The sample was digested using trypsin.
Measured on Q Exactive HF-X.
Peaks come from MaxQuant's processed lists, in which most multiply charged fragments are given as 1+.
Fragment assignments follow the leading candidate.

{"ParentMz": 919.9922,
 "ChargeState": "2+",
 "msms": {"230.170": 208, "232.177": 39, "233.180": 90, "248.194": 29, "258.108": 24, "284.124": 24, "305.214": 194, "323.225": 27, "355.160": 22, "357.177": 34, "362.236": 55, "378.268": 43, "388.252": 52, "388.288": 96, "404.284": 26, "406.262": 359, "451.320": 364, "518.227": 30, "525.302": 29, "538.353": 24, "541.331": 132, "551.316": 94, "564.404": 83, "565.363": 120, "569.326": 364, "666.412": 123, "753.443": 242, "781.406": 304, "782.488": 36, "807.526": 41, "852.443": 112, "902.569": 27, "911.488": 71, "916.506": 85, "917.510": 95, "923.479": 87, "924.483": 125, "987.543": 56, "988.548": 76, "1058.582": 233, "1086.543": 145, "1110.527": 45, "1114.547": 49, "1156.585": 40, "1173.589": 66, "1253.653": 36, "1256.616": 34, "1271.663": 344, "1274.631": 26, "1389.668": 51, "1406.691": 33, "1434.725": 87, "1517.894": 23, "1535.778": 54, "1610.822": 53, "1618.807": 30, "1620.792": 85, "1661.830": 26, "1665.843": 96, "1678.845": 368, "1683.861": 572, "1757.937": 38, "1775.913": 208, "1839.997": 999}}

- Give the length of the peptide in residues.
  It contains 11 residues.

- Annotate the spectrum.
  451.320 is y1 +K(tmtpro), 565.363 is y2 +N, 666.412 is y3 +T, 753.443 is y4 +S, 916.506 is y5 +Y, 987.543 is y6 +A, 1058.582 is y7 +A, 406.262 is b1 +(tmtpro)-T, 569.326 is b2 +Y, 781.406 is b4 +PD, 852.443 is b5 +A, 923.479 is b6 +A, 1086.543 is b7 +Y, 1274.631 is b9 +ST, 1156.585 is y8-NH3, 551.316 is b2-H2O, 1256.616 is b9-H2O, 378.268 is a1, 541.331 is a2, 911.488 is p-NH3 2+, 258.108 is internal-DAA, 284.124 is internal-PDA, 355.160 is internal-PDAA, 518.227 is internal-PDAAY, 305.214 is intact tag, 917.510 is y5 isotope

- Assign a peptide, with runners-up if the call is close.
  1. (tmtpro)-TYPDAAYSTNK(tmtpro) (confidence 99%)

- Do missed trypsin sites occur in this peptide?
  Missed cleavages: none.

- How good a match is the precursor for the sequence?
  The m/z should be 919.9926 in theory, so the error is -0.5 ppm.

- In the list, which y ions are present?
  y1, y2, y3, y4, y5, y6 and y7.

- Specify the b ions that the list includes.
  b1, b2, b4, b5, b6, b7 and b9.